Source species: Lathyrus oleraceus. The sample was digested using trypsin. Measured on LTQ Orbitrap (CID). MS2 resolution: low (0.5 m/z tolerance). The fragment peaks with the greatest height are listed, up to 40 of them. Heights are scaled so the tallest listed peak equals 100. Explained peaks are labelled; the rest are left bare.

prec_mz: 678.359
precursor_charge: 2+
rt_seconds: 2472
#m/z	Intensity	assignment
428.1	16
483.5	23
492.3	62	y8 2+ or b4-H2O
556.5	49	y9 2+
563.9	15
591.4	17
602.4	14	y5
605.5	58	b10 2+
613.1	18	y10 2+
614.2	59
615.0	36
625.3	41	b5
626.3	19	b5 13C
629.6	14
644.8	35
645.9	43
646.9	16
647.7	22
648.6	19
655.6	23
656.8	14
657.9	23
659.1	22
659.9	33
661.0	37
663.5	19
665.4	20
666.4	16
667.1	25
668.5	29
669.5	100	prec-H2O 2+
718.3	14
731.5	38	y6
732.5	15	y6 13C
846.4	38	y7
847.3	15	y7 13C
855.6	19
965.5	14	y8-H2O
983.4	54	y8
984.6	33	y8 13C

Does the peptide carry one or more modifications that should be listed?
No reportable modification.

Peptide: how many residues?
Number of residues: 11.

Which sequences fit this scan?
MIKHDEGRIEK 99%

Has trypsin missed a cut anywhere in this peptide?
2 found, after K3 and R8.

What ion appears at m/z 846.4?
m/z 846.4 is identified as y7, representing the last 7 residues (DEGRIEK), charge 1+.